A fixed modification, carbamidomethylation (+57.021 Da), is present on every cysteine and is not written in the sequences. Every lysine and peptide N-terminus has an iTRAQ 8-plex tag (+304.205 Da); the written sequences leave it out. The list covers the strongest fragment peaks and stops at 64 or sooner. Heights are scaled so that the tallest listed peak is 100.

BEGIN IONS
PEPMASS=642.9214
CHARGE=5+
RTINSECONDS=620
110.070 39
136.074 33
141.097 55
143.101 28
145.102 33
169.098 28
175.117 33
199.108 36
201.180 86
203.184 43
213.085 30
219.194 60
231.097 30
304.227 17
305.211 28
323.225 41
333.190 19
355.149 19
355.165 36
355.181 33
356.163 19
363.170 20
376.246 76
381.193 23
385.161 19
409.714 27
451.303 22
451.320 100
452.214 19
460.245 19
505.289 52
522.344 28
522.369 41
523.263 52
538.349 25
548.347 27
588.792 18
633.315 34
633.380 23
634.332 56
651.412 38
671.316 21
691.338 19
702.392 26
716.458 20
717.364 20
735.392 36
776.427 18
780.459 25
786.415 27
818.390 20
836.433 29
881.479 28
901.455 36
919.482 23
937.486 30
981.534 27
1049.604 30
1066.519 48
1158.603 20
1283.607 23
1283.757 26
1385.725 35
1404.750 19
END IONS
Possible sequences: {"AEETTTEQAATEAPAPEQ[+0.9840]PATEEAK as its M+1 isotope": "tentative", "AEETTTEQ[+0.9840]AATEAPAPEQPATEEAK as its M+1 isotope": "tentative"}
Neutral mass: 3209.571 Da (M+1 peak)
Annotation (first sequence): 451.320 y1, 881.479 y5, 376.246 b1, 505.289 b2, 634.332 b3, 735.392 b4, 836.433 b5, 937.486 b6, 1066.519 b7, 633.380 y3-H2O, 717.364 b4-H2O, 919.482 b6-H2O, 305.211 tag ion

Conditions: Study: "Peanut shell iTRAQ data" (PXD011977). This one is from Arachis hypogaea. Sample conditions: run type: fraction series; material: shell; extract: high-pH reversed-phase peptide fraction; itraq channels: mixed treatment conditions. The enzyme used for digestion was trypsin. Instrument = TripleTOF 5600.